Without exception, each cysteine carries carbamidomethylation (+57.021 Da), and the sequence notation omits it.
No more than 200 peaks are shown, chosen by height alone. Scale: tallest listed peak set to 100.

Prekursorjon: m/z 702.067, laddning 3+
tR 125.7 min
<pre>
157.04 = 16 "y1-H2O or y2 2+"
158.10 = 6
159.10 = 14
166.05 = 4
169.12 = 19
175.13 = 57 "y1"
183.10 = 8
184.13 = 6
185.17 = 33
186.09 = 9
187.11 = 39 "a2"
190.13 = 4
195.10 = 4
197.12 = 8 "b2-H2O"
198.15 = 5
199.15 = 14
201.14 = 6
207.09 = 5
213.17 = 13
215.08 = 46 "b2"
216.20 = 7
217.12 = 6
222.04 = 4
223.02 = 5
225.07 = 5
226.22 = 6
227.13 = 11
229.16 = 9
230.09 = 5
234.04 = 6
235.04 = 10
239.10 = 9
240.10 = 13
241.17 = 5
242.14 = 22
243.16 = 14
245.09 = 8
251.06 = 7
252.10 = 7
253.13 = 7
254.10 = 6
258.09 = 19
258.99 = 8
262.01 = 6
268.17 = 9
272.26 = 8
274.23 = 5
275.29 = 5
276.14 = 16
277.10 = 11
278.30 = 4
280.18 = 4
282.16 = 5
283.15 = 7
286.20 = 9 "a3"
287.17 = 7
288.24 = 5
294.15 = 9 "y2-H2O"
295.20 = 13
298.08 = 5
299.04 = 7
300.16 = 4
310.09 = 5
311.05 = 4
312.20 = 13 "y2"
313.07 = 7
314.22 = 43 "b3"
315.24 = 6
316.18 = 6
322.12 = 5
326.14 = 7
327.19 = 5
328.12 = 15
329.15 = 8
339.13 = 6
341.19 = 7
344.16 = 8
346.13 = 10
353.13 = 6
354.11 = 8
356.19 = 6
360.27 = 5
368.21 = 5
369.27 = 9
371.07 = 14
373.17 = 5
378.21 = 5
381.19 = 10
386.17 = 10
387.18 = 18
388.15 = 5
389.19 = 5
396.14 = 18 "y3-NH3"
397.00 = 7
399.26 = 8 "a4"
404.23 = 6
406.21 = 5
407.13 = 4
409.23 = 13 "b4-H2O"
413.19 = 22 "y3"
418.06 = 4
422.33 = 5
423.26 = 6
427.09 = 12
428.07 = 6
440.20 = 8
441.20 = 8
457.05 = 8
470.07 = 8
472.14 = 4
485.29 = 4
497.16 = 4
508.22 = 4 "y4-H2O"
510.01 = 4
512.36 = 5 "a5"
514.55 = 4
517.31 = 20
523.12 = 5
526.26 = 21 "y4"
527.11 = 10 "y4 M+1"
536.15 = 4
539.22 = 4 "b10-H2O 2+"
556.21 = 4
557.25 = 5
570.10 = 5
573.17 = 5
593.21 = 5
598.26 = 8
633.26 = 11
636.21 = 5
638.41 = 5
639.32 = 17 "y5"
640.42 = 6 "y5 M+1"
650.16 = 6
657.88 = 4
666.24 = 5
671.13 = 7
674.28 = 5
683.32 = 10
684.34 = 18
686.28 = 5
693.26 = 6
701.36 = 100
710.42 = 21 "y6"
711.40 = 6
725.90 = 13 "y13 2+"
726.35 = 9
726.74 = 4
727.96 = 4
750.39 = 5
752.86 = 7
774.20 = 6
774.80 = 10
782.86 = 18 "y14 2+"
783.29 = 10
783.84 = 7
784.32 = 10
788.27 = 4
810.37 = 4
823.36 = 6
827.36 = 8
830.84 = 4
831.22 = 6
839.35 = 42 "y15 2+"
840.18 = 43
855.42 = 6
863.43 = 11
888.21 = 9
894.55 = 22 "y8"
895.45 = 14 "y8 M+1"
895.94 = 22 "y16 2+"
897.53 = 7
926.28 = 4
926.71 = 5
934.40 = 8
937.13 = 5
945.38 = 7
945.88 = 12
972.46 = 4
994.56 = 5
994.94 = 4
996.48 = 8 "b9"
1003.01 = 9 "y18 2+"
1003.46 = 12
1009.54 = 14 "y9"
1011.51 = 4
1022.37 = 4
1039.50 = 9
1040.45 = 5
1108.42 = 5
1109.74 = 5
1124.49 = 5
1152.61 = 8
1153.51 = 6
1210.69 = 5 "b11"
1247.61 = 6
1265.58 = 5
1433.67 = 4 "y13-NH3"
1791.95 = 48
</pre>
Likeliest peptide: VDVLINGERVDALALITHR, 0.99
Chemical formula: C92H158N28O28 | Calculated monoisotopic mass: 2103.1800 Da | Share of listed intensity explained: 29% | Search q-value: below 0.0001 | Organism: Escherichia coli | Observed mass: 2103.179 Da | Stretches of unproven order: G7-R9, A12-L13

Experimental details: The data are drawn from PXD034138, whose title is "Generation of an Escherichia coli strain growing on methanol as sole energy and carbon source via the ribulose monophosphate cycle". Taxonomy: Escherichia coli. Experimental condition: material: cells. Protein digestion was performed with trypsin. The spectra were recorded on Orbitrap Fusion Lumos. Fragment m/z values are accurate only to about 0.5.